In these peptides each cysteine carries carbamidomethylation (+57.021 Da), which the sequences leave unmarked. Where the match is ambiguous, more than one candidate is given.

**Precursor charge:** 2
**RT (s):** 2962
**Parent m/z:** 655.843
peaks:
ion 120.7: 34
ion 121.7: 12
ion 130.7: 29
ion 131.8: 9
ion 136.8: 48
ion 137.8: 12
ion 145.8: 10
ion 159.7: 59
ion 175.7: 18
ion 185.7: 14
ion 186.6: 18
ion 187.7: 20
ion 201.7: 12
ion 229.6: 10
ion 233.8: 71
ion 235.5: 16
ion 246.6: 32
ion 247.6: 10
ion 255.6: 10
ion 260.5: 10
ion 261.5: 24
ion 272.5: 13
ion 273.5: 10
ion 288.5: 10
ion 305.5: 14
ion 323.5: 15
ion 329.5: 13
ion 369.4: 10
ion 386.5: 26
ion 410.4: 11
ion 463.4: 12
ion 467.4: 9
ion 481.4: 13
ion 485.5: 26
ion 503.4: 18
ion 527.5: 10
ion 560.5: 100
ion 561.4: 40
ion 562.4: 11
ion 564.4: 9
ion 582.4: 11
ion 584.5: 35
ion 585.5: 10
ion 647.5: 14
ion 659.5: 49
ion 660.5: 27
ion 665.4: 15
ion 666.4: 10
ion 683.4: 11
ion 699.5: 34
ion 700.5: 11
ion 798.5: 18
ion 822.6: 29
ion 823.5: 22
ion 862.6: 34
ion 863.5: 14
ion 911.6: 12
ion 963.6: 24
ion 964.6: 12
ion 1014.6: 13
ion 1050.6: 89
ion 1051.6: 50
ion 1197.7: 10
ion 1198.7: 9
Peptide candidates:
1. LFSTYDVVGGPR (almost certain, 99%)
PTMs: none | Monoisotopic mass: 1309.6667 Da | Bond coverage: 9 of 11 | From protein: Endonuclease/exonuclease/phosphatase domain-containing protein (Tb09.160.2280, Q38FG5) | Protein positions: 340-351 | Taxon: Trypanosoma brucei | Measured neutral mass: 1309.671 Da | Stretches of unproven order: G10-R12
Peak labels: y3 +GPR = 329.5, y4 +G = 386.5, y5 +V = 485.5, y6 +V = 584.5, y7 +D = 699.5, y8 +Y = 862.6, y9 +T = 963.6, y10 +S = 1050.6, y11 +F = 1197.7, y5-H2O = 467.4, a7 = 798.5, y6 isotope = 585.5, y7 isotope = 700.5, y8 isotope = 863.5, y10 isotope = 1051.6, y11 isotope = 1198.7

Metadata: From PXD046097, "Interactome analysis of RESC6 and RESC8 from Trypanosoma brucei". This one is from Trypanosoma brucei. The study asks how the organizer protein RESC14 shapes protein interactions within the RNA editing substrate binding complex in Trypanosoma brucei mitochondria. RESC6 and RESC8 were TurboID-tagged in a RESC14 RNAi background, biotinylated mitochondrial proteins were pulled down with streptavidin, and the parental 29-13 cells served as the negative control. Conditions of this sample: strain: procyclic form 29-13; material: mitochondrial extract; extract: streptavidin pulldown of biotinylated proteins; genotype: RESC8-TurboID, RESC14 RNAi. The protease here was trypsin. Data were collected with HCD fragmentation on Orbitrap Fusion Lumos. MS2 resolution: low (0.5 m/z tolerance).